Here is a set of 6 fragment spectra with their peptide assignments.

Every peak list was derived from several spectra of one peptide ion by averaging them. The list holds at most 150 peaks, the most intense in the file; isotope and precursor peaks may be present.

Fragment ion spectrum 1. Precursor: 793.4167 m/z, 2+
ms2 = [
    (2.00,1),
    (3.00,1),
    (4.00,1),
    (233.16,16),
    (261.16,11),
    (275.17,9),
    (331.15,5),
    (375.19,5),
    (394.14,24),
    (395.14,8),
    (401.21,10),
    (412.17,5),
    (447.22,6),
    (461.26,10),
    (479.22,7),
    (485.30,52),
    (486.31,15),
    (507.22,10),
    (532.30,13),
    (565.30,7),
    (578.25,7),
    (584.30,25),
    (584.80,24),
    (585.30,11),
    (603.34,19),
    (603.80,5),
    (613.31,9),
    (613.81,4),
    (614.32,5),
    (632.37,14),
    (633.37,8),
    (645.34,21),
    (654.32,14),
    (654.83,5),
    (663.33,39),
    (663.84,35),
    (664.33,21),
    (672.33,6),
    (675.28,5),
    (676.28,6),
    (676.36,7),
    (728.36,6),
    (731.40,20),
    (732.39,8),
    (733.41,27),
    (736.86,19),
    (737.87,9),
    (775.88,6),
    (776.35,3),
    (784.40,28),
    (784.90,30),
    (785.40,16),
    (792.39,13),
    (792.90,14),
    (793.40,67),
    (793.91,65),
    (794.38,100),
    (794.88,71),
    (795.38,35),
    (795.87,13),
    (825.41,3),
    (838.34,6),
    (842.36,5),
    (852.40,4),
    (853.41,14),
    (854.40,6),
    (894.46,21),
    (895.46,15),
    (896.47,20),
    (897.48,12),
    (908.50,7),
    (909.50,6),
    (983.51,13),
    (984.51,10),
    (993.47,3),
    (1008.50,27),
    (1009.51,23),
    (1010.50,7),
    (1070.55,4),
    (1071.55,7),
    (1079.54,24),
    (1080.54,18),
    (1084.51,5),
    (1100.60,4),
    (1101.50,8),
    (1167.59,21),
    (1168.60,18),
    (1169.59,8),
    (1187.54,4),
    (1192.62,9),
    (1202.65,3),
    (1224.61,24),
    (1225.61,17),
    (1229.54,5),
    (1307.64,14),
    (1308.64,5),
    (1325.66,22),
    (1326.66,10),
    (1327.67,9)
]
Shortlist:
#1 IFTGPSSYTFPIQK (confidence 0.99)
Formula: C76H112N16O21 | Order not shown by the fragments: P11-I12, Q13-K14
Fragment assignments: 233.16 [a2]; 261.16 [b2]; 275.17 [y2]; 401.21 [b4-H2O]; 485.30 [y4]; 486.31 [y4 M+1]; 584.30 [y10²⁺]; 584.80 [y10²⁺ M+1]; 585.30 [y10²⁺ M+2]; 603.80 [y11-H2O²⁺]; 632.37 [y5]; 633.37 [y5 M+1]; 654.32 [y12-H2O²⁺]; 654.83 [y12-H2O²⁺ M+1]; 663.33 [y12²⁺]; 663.84 [y12²⁺ M+1]; 664.33 [y12²⁺ M+2]; 672.33 [b7-H2O]; 728.36 [y13-NH3²⁺]; 733.41 [y6]; 736.86 [y13²⁺]; 784.40 [precursor-H2O²⁺]; 784.90 [precursor-NH3²⁺]; 785.40 [precursor-NH3²⁺ M+1]; 793.40 [precursor²⁺]; 793.91 [precursor²⁺ M+1]; 825.41 [a8]; 853.41 [b8]; 854.40 [b8 M+1]; 896.47 [y7]; 897.48 [y7 M+1]; 983.51 [y8]; 984.51 [y8 M+1]; 1070.55 [y9]; 1101.50 [b10]; 1167.59 [y10]; 1168.60 [y10 M+1]; 1169.59 [y10 M+2]; 1224.61 [y11]; 1225.61 [y11 M+1]; 1307.64 [y12-H2O]; 1308.64 [y12-H2O M+1]; 1325.66 [y12]; 1326.66 [y12 M+1]; 1327.67 [y12 M+2]

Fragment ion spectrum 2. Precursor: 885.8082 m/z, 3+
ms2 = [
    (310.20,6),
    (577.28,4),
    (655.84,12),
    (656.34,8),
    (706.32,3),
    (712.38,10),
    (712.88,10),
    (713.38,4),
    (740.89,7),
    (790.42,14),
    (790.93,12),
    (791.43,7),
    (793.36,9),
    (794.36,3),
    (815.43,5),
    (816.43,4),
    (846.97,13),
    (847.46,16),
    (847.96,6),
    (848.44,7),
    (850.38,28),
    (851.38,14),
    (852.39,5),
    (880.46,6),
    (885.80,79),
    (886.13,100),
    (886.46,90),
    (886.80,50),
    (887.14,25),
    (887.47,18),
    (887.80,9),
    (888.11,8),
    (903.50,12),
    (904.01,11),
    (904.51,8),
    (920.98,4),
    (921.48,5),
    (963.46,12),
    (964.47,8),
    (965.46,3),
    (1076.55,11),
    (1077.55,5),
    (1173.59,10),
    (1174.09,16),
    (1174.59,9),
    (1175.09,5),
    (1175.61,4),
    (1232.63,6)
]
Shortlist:
#1 IPVPAEAHPGNNIIGVLLGSESNTQK (confidence 0.90)
Formula: C116H191N33O38 | Order not shown by the fragments: I1-V3, P4-H8, P9-I13, S22-K26
Fragment assignments: 310.20 [b3]; 577.28 [y5]; 655.84 [b13²⁺]; 656.34 [b13²⁺ M+1]; 706.32 [y6]; 712.38 [b14²⁺]; 712.88 [b14²⁺ M+1]; 713.38 [b14²⁺ M+2]; 740.89 [b15²⁺]; 790.42 [b16²⁺]; 790.93 [b16²⁺ M+1]; 791.43 [b16²⁺ M+2]; 793.36 [y7]; 794.36 [y7 M+1]; 815.43 [b8]; 816.43 [b8 M+1]; 846.97 [b17²⁺]; 847.46 [b17²⁺ M+1]; 847.96 [b17²⁺ M+2]; 850.38 [y8]; 851.38 [y8 M+1]; 852.39 [y8 M+2]; 885.80 [precursor³⁺]; 886.13 [precursor³⁺ M+1]; 886.46 [precursor³⁺ M+2]; 886.80 [precursor³⁺ M+3]; 903.50 [b18²⁺]; 904.01 [b18²⁺ M+1]; 904.51 [b18²⁺ M+2]; 920.98 [y18²⁺]; 921.48 [y18²⁺ M+1]; 963.46 [y9]; 964.47 [y9 M+1]; 965.46 [y9 M+2]; 1076.55 [y10]; 1077.55 [y10 M+1]; 1173.59 [y23²⁺]; 1174.09 [y23²⁺ M+1]; 1174.59 [y23²⁺ M+2]; 1175.09 [y23²⁺ M+3]; 1175.61 [y11]; 1232.63 [y12]

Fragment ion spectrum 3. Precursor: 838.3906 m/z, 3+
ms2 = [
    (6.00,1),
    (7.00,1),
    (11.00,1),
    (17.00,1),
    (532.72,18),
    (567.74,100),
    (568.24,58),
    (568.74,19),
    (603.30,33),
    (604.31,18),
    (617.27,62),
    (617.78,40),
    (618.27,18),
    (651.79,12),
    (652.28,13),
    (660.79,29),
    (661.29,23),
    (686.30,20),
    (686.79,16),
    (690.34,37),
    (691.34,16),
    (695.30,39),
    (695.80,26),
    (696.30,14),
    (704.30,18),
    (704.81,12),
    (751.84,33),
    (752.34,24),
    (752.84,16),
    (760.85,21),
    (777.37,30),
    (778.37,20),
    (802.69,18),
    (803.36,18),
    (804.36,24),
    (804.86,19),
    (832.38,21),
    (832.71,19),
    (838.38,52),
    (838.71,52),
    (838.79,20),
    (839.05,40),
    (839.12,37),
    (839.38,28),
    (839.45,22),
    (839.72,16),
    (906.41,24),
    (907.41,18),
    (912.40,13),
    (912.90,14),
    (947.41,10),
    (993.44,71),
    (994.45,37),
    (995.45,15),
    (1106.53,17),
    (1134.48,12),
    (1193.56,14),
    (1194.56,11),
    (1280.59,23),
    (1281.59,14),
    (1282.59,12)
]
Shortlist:
#1 HASHVDTNSNAVSSLSESSPMDLK (confidence 0.90)
Formula: C102H165N31O41S | Order not shown by the fragments: H1-A11, P20-K24
Fragment assignments: 567.74 [b11²⁺]; 568.24 [b11²⁺ M+1]; 568.74 [b11²⁺ M+2]; 603.30 [y5]; 604.31 [y5 M+1]; 617.27 [b12²⁺]; 617.78 [b12²⁺ M+1]; 618.27 [b12²⁺ M+2]; 651.79 [b13-H2O²⁺]; 652.28 [b13-NH3²⁺]; 660.79 [b13²⁺]; 661.29 [b13²⁺ M+1]; 690.34 [y6]; 691.34 [y6 M+1]; 695.30 [b14-H2O²⁺]; 695.80 [b14-H2O²⁺ M+1]; 696.30 [b14-H2O²⁺ M+2]; 704.30 [b14²⁺]; 704.81 [b14²⁺ M+1]; 751.84 [b15-H2O²⁺]; 752.34 [b15-H2O²⁺ M+1]; 752.84 [b15-H2O²⁺ M+2]; 760.85 [b15²⁺]; 777.37 [y7]; 778.37 [y7 M+1]; 804.36 [b16²⁺]; 804.86 [b16²⁺ M+1]; 832.38 [precursor-H2O³⁺]; 832.71 [precursor-H2O³⁺ M+1]; 838.38 [precursor³⁺]; 838.71 [precursor³⁺ M+1]; 839.05 [precursor³⁺ M+2]; 839.38 [precursor³⁺ M+3]; 906.41 [y8]; 907.41 [y8 M+1]; 912.40 [b18²⁺]; 912.90 [b18²⁺ M+1]; 993.44 [y9]; 994.45 [y9 M+1]; 995.45 [y9 M+2]; 1106.53 [y10]; 1134.48 [b11]; 1193.56 [y11]; 1194.56 [y11 M+1]; 1280.59 [y12]; 1281.59 [y12 M+1]; 1282.59 [y12 M+2]

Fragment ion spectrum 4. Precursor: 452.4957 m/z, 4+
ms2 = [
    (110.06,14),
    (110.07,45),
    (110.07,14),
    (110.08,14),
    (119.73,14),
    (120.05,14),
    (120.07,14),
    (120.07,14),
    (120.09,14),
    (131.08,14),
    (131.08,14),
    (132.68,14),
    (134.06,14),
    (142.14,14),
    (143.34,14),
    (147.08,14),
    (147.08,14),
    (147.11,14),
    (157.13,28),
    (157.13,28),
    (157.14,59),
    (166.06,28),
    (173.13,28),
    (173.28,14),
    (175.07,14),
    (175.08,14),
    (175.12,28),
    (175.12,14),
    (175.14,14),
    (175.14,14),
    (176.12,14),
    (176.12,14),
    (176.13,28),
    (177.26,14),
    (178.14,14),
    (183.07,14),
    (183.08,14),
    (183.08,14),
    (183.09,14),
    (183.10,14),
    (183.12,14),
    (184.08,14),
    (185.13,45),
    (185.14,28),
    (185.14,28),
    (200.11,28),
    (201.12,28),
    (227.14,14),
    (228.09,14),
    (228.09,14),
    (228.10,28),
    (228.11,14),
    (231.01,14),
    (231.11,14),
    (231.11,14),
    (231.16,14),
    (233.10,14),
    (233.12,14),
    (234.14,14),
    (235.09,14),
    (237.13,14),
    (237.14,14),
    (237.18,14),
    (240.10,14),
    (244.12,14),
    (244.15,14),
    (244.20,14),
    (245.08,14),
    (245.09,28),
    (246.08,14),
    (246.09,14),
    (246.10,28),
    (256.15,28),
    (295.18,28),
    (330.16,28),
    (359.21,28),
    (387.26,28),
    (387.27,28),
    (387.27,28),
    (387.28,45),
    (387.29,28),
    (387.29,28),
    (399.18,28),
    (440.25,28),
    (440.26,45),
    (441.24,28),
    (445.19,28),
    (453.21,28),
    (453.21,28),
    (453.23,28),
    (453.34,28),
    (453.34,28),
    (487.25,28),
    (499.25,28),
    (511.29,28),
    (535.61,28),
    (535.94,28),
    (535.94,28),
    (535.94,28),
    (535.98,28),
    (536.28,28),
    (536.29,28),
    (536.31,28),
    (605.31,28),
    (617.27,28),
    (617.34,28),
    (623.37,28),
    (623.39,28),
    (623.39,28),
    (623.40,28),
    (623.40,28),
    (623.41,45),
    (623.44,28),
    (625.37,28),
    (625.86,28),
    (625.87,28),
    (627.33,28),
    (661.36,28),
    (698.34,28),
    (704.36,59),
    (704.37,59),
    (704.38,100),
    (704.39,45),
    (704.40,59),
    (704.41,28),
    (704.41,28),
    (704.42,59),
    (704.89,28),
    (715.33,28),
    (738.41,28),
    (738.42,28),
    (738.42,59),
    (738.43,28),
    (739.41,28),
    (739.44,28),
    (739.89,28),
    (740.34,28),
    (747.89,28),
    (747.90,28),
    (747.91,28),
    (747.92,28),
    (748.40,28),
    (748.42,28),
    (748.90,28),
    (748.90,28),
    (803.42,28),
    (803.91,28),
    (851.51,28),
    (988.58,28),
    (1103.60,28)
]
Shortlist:
#1 IAQSSAFNHLDHVVIR (confidence 0.99)
Formula: C80H127N25O23 | Order not shown by the fragments: I1-A2, A6-H9, H12-V13, V14-I15
Fragment assignments: 110.07 [Imm-H]; 157.13 [a2]; 175.12 [y1]; 185.13 [b2]; 295.18 [b3-H2O]; 387.27 [y3]; 487.25 [b5]; 623.40 [y5]; 704.38 [y12²⁺]; 738.42 [y6]; 747.89 [y13²⁺]; 851.51 [y7]

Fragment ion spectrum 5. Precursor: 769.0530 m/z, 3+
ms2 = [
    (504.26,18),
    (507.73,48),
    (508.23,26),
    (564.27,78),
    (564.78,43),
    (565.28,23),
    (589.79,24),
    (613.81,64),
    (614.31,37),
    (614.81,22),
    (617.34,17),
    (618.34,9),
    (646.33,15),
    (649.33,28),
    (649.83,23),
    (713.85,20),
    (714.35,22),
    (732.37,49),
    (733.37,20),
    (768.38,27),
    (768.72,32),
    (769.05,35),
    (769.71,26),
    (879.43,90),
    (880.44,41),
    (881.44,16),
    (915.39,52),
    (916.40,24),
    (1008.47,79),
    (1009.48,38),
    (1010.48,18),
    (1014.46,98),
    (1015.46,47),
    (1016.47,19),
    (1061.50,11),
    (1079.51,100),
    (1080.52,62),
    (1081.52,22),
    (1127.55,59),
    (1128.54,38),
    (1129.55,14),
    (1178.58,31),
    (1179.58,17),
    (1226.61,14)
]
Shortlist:
#1 LANDKDEEVLVAEFDLDEIK (confidence 0.90)
Formula: C101H161N23O38 | Order not shown by the fragments: L1-E8, D17-K20
Fragment assignments: 504.26 [y4]; 507.73 [b9²⁺]; 508.23 [b9²⁺ M+1]; 564.27 [b10²⁺]; 564.78 [b10²⁺ M+1]; 565.28 [b10²⁺ M+2]; 589.79 [y10²⁺]; 613.81 [b11²⁺]; 614.31 [b11²⁺ M+1]; 614.81 [b11²⁺ M+2]; 617.34 [y5]; 618.34 [y5 M+1]; 646.33 [y11²⁺]; 649.33 [b12²⁺]; 649.83 [b12²⁺ M+1]; 713.85 [b13²⁺]; 714.35 [b13²⁺ M+1]; 732.37 [y6]; 733.37 [y6 M+1]; 769.05 [precursor³⁺]; 879.43 [y7]; 880.44 [y7 M+1]; 881.44 [y7 M+2]; 915.39 [b8]; 916.40 [b8 M+1]; 1008.47 [y8]; 1009.48 [y8 M+1]; 1010.48 [y8 M+2]; 1014.46 [b9]; 1015.46 [b9 M+1]; 1016.47 [b9 M+2]; 1061.50 [y9-H2O]; 1079.51 [y9]; 1080.52 [y9 M+1]; 1081.52 [y9 M+2]; 1127.55 [b10]; 1128.54 [b10 M+1]; 1129.55 [b10 M+2]; 1178.58 [y10]; 1179.58 [y10 M+1]; 1226.61 [b11]

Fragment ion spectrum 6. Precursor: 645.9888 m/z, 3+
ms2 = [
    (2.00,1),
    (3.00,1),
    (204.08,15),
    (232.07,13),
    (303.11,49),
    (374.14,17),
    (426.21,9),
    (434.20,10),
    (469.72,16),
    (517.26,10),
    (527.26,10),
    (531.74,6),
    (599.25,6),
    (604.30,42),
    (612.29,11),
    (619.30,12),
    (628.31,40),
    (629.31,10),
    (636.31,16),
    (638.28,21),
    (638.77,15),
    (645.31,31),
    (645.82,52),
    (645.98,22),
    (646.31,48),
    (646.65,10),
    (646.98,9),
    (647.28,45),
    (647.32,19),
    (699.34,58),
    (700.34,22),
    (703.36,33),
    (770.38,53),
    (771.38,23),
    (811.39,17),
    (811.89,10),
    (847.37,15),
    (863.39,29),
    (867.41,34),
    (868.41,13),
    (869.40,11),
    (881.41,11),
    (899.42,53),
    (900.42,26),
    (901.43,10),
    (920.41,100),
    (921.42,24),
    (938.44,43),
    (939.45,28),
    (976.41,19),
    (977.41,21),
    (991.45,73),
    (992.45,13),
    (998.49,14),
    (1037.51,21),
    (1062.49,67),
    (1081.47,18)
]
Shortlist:
#1 KADPAESPAAVEAATTNHR (confidence 0.99)
Formula: C80H130N26O30 | Order not shown by the fragments: K1-D3, P4-E6, S7-A9, N17-H18
Fragment assignments: 426.21 [y3]; 434.20 [b9²⁺]; 469.72 [b10²⁺]; 527.26 [y4]; 612.29 [b6]; 619.30 [b13²⁺]; 628.31 [y5]; 629.31 [y5 M+1]; 645.98 [precursor³⁺]; 646.31 [precursor³⁺ M+1]; 646.65 [precursor³⁺ M+2]; 646.98 [precursor³⁺ M+3]; 770.38 [y7]; 771.38 [y7 M+1]; 811.39 [y16²⁺]; 811.89 [y16²⁺ M+1]; 867.41 [b9]; 868.41 [b9 M+1]; 869.40 [b9 M+2]; 881.41 [b18²⁺]; 899.42 [y8]; 900.42 [y8 M+1]; 901.43 [y8 M+2]; 938.44 [b10]; 939.45 [b10 M+1]; 998.49 [y9]; 1037.51 [b11]

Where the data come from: Origin (species): Zea mays. Tandem mass spectra were obtained by CID.